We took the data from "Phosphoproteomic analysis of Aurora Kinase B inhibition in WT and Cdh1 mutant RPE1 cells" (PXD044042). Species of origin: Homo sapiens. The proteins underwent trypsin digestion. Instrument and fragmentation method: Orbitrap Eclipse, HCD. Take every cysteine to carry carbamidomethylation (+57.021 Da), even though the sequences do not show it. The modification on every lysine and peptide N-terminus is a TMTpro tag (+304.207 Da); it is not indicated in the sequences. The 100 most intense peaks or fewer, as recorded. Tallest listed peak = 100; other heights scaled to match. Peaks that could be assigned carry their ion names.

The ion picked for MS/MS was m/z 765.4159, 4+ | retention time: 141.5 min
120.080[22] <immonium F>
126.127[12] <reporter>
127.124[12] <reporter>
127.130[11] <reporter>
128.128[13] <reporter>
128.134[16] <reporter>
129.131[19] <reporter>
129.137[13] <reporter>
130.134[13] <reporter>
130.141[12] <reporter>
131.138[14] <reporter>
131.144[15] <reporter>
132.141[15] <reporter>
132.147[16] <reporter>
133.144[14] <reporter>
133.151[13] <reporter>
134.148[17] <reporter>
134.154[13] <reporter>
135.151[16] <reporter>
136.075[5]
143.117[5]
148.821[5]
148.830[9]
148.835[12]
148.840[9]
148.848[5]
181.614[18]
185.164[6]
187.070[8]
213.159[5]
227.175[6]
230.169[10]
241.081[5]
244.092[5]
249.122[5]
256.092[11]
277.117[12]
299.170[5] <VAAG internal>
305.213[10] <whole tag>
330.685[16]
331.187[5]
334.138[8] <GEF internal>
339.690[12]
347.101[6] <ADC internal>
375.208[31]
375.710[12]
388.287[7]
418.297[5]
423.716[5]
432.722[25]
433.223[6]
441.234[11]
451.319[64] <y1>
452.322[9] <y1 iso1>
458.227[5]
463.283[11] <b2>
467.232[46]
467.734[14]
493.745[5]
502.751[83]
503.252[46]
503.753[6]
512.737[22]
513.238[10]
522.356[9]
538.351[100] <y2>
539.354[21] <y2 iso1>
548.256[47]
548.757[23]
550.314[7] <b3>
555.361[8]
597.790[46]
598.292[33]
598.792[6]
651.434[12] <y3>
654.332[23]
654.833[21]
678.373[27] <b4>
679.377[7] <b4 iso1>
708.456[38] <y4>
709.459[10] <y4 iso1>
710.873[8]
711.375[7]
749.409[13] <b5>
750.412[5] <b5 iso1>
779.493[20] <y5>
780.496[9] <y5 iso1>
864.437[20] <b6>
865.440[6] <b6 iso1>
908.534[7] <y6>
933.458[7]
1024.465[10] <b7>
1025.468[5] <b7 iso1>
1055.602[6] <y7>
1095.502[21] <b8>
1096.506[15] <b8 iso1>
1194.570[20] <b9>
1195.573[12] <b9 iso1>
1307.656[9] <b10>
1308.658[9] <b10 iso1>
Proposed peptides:
1) GTSQADCAVLIVAAGVGEFEAGISK - almost certain, 99%
Monoisotopic mass: 3057.6302 Da
Precursor error: +1.4 ppm
Matched intensity: 52%
Bond coverage: 16 of 24
Observed mass: 3057.634 Da
Termini: one end was not made by the enzyme
Order taken from the database: G1-T2, I11-E18